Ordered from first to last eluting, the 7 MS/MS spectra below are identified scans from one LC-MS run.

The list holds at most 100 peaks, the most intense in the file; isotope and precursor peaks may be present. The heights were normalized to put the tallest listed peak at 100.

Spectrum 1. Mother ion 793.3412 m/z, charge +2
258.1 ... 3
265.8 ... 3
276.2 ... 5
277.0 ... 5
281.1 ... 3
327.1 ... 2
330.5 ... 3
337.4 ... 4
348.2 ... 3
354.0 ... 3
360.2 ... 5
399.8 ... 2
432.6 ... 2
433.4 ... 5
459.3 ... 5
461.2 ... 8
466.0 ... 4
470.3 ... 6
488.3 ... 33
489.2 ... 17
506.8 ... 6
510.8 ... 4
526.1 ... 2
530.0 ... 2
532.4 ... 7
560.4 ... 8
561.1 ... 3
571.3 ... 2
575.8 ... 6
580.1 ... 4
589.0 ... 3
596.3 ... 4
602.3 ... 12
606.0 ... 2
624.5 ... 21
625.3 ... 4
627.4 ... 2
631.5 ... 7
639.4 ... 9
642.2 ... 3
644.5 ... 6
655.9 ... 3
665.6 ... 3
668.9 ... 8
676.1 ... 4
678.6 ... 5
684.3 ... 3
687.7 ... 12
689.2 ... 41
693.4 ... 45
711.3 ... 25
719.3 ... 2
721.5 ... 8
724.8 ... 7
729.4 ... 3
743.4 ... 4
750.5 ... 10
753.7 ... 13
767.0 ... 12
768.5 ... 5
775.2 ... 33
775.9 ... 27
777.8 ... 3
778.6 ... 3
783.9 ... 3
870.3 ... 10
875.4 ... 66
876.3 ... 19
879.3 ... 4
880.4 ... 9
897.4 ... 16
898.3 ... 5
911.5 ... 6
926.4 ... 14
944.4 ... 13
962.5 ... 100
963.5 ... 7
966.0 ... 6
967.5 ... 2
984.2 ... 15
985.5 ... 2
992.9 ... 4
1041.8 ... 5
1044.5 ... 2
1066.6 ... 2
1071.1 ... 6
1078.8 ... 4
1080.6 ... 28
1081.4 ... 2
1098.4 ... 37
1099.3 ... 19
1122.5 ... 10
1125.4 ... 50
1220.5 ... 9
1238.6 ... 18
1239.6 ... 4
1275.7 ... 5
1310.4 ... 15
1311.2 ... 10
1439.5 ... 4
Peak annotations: 258.1 y2-H2O, 276.2 y2, 348.2 b3, 461.2 b4, 470.3 y4-H2O, 488.3 y4, 596.3 a5, 602.3 y5, 689.2 y6, 693.4 y12(2+) or b6-H2O, 711.3 b6, 875.4 y8, 876.3 y8 M+1, 879.3 b8-H2O, 897.4 b8, 898.3 b8 M+1, 944.4 y9-H2O, 962.5 y9, 963.5 y9 M+1, 1080.6 b10-H2O, 1098.4 b10, 1099.3 b10 M+1, 1125.4 y10, 1220.5 y11-H2O, 1238.6 y11, 1239.6 y11 M+1, 1439.5 b13
Top candidate: AEM[Oxidation]LYSGESNPDEK
Estimated confidence: confident
Mods: oxidation on M3
Mass error: +4.1 ppm
Matched intensity: 56%
Backbone bonds with an ion: 9 of 13
Source protein: Elongation factor 2 (Tb10.70.2650, Q38BE4)
Residues the ladder does not order: A1-M3, G7-E8, P11-D12

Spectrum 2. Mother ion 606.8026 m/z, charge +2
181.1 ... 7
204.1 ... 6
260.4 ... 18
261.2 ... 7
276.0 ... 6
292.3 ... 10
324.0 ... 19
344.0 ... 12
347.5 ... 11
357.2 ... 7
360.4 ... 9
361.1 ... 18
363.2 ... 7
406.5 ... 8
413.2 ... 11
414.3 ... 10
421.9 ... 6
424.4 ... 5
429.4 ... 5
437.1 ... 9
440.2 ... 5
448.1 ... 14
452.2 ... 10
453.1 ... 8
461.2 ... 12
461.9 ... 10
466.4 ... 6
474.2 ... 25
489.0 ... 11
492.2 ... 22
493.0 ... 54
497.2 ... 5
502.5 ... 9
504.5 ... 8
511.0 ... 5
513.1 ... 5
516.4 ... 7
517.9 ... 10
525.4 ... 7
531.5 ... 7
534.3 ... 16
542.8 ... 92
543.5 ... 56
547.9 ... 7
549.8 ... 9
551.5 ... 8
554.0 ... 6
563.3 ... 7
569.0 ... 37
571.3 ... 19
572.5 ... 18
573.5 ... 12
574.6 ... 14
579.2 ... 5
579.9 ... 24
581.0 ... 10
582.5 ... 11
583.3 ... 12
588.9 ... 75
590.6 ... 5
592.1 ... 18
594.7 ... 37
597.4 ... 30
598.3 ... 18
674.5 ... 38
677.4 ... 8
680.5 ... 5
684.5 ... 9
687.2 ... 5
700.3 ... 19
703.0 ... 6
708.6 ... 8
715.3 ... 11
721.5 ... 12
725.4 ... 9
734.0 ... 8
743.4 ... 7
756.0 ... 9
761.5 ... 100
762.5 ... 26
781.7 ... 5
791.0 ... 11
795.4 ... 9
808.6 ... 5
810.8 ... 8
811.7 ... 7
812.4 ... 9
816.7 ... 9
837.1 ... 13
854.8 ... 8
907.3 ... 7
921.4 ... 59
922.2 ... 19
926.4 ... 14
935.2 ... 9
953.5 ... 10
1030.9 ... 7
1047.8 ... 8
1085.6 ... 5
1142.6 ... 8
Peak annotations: 260.4 y2, 292.3 b3, 424.4 a4, 452.2 b4, 474.2 y4, 542.8 y9(2+), 597.4 precursor-H2O(2+), 674.5 y6, 743.4 y7-H2O, 761.5 y7, 762.5 y7 M+1, 921.4 y8, 953.5 b9
Top candidate: AGYC[Carbamidomethyl]STVDVLK
Estimated confidence: confident
Mods: carbamidomethylation on C4
Mass error: +4.1 ppm
Matched intensity: 29%
Backbone bonds with an ion: 6 of 10
Source protein: Aminopeptidase (Tb11.02.1070, Q386F5)
Residues the ladder does not order: A1-G2, T6-V7, D8-V9, L10-K11

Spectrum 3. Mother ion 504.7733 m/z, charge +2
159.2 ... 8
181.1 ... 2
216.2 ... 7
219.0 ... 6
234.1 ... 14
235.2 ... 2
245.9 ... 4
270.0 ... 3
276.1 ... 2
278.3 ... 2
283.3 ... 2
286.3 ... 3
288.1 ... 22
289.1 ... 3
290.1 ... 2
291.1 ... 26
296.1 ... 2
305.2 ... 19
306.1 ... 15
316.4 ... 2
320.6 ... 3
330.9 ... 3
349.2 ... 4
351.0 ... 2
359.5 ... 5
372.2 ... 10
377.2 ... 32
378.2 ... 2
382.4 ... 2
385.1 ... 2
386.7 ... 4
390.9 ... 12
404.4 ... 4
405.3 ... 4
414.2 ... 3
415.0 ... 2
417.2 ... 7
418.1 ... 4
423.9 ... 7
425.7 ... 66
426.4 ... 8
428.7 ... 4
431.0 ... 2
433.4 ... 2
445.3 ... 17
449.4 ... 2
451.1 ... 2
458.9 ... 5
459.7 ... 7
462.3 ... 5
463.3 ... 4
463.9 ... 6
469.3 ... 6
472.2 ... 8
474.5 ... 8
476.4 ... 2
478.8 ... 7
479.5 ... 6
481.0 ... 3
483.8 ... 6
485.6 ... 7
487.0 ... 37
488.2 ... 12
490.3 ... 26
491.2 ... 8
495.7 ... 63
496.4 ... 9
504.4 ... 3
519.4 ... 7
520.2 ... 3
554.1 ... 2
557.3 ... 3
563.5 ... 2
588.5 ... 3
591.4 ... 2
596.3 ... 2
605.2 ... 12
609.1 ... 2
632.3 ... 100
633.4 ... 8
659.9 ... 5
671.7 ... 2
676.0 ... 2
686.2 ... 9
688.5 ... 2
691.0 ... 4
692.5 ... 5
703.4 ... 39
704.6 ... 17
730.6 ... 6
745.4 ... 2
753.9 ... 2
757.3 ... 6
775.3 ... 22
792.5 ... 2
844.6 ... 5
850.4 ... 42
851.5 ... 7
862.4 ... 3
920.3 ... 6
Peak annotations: 159.2 b2, 234.1 y2, 288.1 b3-H2O or y3-NH3, 305.2 y3, 306.1 b3, 349.2 a4, 377.2 b4, 378.2 b4 M+1, 404.4 y4, 425.7 y8(2+), 462.3 a5, 472.2 b5-H2O, 490.3 b5, 491.2 b5 M+1, 495.7 precursor-H2O(2+), 605.2 b6, 632.3 y6, 633.4 y6 M+1, 703.4 y7, 757.3 b8-H2O, 775.3 b8, 850.4 y8, 851.5 y8 M+1, 862.4 b9
Top candidate: ASFALDVASK
Estimated confidence: confident
Mods: none
Mass error: +3.3 ppm
Matched intensity: 57%
Backbone bonds with an ion: 8 of 9
Source protein: Aminopeptidase (Tb11.02.1070, Q386F5)
Residues the ladder does not order: A1-S2

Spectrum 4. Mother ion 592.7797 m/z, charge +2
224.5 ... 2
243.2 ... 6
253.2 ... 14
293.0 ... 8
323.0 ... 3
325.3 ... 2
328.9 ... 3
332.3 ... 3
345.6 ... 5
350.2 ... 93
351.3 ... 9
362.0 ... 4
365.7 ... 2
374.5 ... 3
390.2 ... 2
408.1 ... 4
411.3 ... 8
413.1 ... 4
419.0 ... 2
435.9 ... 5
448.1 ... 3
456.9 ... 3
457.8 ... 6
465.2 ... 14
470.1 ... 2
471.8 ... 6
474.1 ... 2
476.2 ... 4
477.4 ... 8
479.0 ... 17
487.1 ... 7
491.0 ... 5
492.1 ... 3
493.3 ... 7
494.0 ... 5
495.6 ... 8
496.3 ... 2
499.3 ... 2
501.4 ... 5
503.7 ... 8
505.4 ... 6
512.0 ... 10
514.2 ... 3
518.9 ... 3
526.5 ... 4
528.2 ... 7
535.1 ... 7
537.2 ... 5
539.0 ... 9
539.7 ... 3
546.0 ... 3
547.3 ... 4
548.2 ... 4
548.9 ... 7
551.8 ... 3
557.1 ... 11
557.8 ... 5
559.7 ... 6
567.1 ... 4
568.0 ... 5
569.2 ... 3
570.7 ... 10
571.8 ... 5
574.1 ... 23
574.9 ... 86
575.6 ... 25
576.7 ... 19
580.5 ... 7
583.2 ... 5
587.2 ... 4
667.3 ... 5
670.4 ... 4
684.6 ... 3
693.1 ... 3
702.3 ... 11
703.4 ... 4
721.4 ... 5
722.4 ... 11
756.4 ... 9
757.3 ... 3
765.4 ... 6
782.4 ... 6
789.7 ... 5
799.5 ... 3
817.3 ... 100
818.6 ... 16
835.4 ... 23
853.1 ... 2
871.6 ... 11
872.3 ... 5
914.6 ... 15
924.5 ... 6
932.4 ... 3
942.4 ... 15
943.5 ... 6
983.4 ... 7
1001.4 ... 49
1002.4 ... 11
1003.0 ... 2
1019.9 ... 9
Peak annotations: 243.2 b2, 253.2 y2, 350.2 y3, 351.3 y3 M+1, 411.3 b4-H2O, 465.2 y4, 702.3 b6-H2O, 756.4 y6, 757.3 y6 M+1, 817.3 b7-H2O, 835.4 b7, 924.5 y8-H2O, 932.4 b8, 942.4 y8, 943.5 y8 M+1, 1001.4 b9-H2O, 1002.4 b9-H2O M+1
Top candidate: ELADKYDPSF
Estimated confidence: confident
Mods: none
Mass error: +4.3 ppm
Matched intensity: 40%
Backbone bonds with an ion: 5 of 9
Source protein: threonine--tRNA ligase (Tb05.28F8.150, Q57W54)
Residues the ladder does not order: E1-L2, A3-D4, K5-Y6, S9-F10

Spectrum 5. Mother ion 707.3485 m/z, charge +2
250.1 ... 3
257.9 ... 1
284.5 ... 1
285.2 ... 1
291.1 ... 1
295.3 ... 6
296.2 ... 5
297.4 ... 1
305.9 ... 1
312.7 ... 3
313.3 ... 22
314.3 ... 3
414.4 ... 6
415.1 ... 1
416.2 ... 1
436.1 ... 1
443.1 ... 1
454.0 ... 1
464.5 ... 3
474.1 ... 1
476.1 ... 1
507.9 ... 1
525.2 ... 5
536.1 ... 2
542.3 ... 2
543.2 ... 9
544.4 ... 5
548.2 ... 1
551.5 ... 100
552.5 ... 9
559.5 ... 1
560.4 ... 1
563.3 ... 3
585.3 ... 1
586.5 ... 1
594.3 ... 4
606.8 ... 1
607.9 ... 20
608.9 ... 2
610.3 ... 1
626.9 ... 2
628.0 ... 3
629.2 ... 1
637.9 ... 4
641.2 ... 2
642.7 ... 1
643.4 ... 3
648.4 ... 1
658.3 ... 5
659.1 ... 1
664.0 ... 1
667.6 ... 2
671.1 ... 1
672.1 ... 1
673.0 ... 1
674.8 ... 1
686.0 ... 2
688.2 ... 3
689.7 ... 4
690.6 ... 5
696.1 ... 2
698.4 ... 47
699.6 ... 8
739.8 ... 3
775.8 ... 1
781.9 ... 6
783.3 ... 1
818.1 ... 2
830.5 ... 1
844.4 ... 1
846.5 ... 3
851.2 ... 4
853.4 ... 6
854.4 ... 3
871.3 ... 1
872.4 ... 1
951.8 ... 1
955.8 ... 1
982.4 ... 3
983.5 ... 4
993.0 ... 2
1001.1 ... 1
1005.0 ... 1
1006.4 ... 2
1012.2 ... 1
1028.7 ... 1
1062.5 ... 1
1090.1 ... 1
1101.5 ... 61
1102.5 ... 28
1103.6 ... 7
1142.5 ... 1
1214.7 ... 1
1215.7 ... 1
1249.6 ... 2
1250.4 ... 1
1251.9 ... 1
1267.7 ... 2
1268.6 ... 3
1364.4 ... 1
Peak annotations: 295.3 b3-H2O, 313.3 b3, 414.4 y4, 525.2 y5-H2O, 543.2 y5, 551.5 y9(2+), 607.9 y10(2+), 643.4 y11(2+), 658.3 y6, 659.1 y6 M+1, 698.4 precursor-H2O(2+), 853.4 b7-H2O, 982.4 b8-H2O, 983.5 b8-NH3, 1101.5 y9, 1102.5 y9 M+1, 1249.6 b11-H2O, 1268.6 y11-NH3
Top candidate: QAIPC[Carbamidomethyl]WDEPAVK
Estimated confidence: confident
Mods: carbamidomethylation on C5
Mass error: +4.7 ppm
Matched intensity: 68%
Backbone bonds with an ion: 6 of 11
Source protein: Aminopeptidase (Tb11.02.1070, Q386F5)
Residues the ladder does not order: P4-W6, P9-K12

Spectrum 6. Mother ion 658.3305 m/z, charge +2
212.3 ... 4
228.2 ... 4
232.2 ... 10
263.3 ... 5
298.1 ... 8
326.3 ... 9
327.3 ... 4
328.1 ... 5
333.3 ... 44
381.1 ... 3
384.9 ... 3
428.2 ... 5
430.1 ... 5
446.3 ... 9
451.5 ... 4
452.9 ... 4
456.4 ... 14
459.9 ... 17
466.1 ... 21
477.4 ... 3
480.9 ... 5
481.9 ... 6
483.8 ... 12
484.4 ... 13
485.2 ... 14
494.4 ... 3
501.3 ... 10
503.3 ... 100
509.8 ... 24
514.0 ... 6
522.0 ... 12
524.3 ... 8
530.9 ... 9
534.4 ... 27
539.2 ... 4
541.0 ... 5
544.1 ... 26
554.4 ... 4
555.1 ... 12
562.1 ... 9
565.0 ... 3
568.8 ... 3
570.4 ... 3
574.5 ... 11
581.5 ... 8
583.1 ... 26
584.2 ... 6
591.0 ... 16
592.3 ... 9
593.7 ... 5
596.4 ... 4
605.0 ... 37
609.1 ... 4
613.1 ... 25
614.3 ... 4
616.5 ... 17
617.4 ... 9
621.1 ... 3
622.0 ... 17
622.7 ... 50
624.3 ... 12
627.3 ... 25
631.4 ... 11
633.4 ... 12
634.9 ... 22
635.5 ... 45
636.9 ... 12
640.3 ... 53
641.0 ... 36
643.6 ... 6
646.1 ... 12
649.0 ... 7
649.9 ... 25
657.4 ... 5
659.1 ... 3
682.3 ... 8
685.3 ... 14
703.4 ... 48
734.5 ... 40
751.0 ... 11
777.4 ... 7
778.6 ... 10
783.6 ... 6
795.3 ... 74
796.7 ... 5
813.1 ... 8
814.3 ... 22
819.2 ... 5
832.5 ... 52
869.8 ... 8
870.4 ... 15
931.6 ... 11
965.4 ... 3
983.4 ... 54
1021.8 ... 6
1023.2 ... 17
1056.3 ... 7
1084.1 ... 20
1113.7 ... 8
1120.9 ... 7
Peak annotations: 232.2 y2, 298.1 b3, 333.3 y3, 428.2 y4-H2O, 446.3 y4, 466.1 b5-H2O or y9(2+), 484.4 b5, 485.2 y5-H2O, 503.3 y5, 574.5 y11(2+), 596.4 b6-NH3, 616.5 y6, 682.3 b7-H2O, 703.4 y7, 832.5 y8, 870.4 b9, 931.6 y9, 965.4 b10-H2O, 983.4 b10
Top candidate: [Gln->pyro-Glu]-QGESVESLGLTGR
Estimated confidence: confident
Mods: cyclisation to pyroglutamate on the N-terminus
Mass error: +3.7 ppm
Matched intensity: 30%
Backbone bonds with an ion: 10 of 12
Source protein: Aconitate hydratase (Tb10.61.2880, Q388J9)
Residues the ladder does not order: Q1-G2, G12-R13

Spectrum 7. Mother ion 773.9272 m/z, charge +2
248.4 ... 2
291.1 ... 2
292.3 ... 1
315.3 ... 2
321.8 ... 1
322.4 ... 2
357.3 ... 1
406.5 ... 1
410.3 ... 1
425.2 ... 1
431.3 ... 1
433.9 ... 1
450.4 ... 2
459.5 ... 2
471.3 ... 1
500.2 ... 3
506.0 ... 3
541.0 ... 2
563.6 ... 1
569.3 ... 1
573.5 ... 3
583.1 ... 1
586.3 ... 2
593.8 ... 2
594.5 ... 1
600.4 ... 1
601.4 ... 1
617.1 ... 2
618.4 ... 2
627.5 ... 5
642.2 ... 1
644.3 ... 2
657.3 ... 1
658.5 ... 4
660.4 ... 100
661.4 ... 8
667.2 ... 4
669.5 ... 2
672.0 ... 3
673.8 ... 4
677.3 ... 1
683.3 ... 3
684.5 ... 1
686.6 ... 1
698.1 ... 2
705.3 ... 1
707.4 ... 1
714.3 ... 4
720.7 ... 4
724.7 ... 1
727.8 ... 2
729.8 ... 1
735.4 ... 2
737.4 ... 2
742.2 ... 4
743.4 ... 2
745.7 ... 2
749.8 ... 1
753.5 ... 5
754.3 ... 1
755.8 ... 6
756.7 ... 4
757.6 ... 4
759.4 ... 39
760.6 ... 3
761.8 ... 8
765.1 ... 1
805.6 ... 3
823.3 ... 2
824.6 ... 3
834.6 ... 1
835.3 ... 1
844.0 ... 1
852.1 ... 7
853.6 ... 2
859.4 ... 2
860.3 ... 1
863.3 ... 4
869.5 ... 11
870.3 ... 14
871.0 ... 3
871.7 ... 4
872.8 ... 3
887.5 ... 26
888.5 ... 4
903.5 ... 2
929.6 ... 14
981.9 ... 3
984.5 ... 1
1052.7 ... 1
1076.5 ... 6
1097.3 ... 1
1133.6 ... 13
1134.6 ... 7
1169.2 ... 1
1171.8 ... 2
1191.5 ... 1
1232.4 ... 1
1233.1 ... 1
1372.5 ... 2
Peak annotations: 618.4 b6, 660.4 y5, 661.4 y5 M+1, 759.4 y6, 760.6 y6 M+1, 869.5 b9-H2O, 870.3 b9-NH3, 887.5 b9, 888.5 b9 M+1, 929.6 y8, 1076.5 y9, 1133.6 y10, 1134.6 y10 M+1
Top candidate: SNLVGM[Oxidation]GIVPLQFR
Estimated confidence: confident
Mods: oxidation on M6
Mass error: +3.9 ppm
Matched intensity: 57%
Backbone bonds with an ion: 5 of 13
Source protein: Aconitate hydratase (Tb10.61.2880, Q388J9)
Residues the ladder does not order: S1-V4, G7-I8, P10-R14

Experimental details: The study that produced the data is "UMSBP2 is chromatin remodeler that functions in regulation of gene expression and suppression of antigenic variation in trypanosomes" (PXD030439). Biological source: Trypanosoma brucei. Digested with trypsin. Setup: LTQ Orbitrap, CID. MS2 resolution: low (0.5 m/z tolerance).